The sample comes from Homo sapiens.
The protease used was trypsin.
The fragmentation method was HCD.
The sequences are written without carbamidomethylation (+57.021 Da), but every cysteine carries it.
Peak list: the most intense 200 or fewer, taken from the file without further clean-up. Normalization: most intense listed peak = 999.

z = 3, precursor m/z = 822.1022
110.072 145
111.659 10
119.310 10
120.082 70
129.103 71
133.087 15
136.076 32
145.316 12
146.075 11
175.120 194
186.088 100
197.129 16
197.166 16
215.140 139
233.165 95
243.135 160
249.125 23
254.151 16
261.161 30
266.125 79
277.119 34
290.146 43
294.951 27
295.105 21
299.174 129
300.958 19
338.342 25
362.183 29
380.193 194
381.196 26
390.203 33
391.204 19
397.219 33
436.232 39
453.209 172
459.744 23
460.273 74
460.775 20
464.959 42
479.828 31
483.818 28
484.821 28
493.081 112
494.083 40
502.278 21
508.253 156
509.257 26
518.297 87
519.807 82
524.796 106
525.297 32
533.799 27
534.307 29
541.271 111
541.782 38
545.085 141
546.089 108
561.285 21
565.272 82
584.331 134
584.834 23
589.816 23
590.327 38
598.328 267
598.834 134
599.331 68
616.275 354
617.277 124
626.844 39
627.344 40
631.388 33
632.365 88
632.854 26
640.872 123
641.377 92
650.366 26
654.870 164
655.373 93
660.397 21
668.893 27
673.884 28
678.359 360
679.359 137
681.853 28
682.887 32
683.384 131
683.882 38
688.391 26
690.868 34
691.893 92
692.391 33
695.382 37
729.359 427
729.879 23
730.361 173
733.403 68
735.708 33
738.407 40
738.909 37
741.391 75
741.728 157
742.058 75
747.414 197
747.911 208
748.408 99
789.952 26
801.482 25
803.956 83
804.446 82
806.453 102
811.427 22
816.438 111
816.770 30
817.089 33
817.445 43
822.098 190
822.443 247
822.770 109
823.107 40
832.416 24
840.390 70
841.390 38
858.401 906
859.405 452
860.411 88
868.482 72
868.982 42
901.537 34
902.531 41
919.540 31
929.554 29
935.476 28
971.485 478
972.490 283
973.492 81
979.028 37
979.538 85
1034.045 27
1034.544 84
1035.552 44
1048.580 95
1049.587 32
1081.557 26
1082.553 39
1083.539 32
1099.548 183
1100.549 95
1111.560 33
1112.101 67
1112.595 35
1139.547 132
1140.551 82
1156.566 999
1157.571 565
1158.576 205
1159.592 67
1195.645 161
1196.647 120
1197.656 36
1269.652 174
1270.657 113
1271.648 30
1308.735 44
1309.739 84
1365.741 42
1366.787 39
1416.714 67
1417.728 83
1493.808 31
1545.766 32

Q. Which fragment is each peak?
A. 175.120 y1, 290.146 y2, 453.209 y3, 616.275 y4, 729.359 y5, 858.401 y6, 971.485 y7, 1099.548 y8, 1156.566 y9, 1269.652 y10, 1416.714 y11, 1545.766 y12, 979.028 y16 2+, 741.391 y18 3+, 243.135 b2, 380.193 b3, 508.253 b4, 565.272 b5, 678.359 b6, 806.453 b7, 919.540 b8, 460.273 b8 2+, 1048.580 b9, 524.796 b9 2+, 1195.645 b10, 598.328 b10 2+, 1308.735 b11, 654.870 b11 2+, 1365.741 b12, 683.384 b12 2+, 1493.808 b13, 747.414 b13 2+, 803.956 b14 2+, 868.482 b15 2+, 840.390 y6-H2O, 541.271 y8-H2O 2+, 1139.547 y9-NH3, 1034.045 y17-H2O 2+, 1034.544 y17-NH3 2+, 362.183 b3-H2O, 901.537 b8-H2O, 589.816 b10-NH3 2+, 738.407 b13-H2O 2+, 215.140 a2, 650.366 a6, 822.098 parent 3+, 186.088 int QG, 233.165 int FI-CO, 249.125 int EF-CO, 261.161 int FI, 266.125 int HQ, 277.119 int EF, 299.174 int QGI, 390.203 int IEF, 436.232 int HQGI, 518.297 int KIEF, 110.072 immonium H, 120.082 immonium F, 136.076 immonium Y, 381.196 b3 isotope, 391.204 int IEF isotope, 460.775 b8 2+ isotope, 509.257 b4 isotope, 525.297 b9 2+ isotope, 598.834 b10 2+ isotope, 599.331 b10 2+ 2nd isotope, 617.277 y4 isotope, 655.373 b11 2+ isotope, 679.359 b6 isotope, 683.882 b12 2+ isotope, 730.361 y5 isotope, 738.909 b13-H2O 2+ isotope, 741.728 y18 3+ isotope, 742.058 y18 3+ 2nd isotope, 747.911 b13 2+ isotope, 748.408 b13 2+ 2nd isotope, 841.390 y6-H2O isotope, 859.405 y6 isotope, 860.411 y6 2nd isotope, 868.982 b15 2+ isotope, 972.490 y7 isotope, 973.492 y7 2nd isotope, 1049.587 b9 isotope, 1100.549 y8 isotope, 1140.551 y9-NH3 isotope, 1157.571 y9 isotope, 1158.576 y9 2nd isotope, 1196.647 b10 isotope, 1197.656 b10 2nd isotope, 1270.657 y10 isotope, 1417.728 y11 isotope

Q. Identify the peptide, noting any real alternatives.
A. {"LEHQGIKIEFIGQIELYYDR": 0.99}